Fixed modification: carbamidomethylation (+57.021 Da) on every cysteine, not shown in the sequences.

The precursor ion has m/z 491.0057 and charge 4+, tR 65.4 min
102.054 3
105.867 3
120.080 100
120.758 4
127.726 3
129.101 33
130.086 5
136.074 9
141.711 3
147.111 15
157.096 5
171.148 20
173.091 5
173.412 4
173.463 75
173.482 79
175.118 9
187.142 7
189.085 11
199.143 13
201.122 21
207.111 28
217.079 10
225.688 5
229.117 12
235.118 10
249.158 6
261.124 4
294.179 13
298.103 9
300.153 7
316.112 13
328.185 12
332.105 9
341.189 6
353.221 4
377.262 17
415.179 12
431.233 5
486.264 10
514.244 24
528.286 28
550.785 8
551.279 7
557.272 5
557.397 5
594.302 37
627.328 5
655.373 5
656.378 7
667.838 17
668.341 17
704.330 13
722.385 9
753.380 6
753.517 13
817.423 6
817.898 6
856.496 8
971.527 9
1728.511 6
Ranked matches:
* VVEADIFSEDSLKPHFK (confidence 0.99)
Modified residues: none; Monoisotopic mass: 1959.9942 Da; Precursor mass error: -0.3 ppm; Bond coverage: 13 of 16; Measured neutral mass: 1959.994 Da; Residues the ladder does not order: A4-D5, S11-L12
Peak identities: 102.054 is Imm-E, 120.080 is Imm-F, 129.101 is y1-H2O, 130.086 is y1-NH3, 147.111 is y1, 171.148 is a2, 199.143 is b2, 294.179 is y2, 298.103 is internal EAD-H2O, 300.153 is internal VEA, 316.112 is internal EAD, 328.185 is b3, 332.105 is internal SED, 415.179 is internal VEAD, 431.233 is y3, 486.264 is y8++, 514.244 is b5, 528.286 is y4, 550.785 is y9++, 594.302 is y10++, 627.328 is b6, 656.378 is y5, 667.838 is y11++, 668.341 is y11++ M+1, 856.496 is y7, 971.527 is y8

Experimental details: Species sampled: Labeo rohita. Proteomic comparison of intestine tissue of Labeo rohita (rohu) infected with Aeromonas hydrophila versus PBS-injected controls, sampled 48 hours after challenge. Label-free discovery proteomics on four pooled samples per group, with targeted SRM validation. Sample conditions: material: intestine tissue; treatment: vehicle (PBS injection); time: 48 hours post infection. Enzymatic digestion was performed using trypsin. Instrument: Orbitrap Fusion; fragmentation: HCD.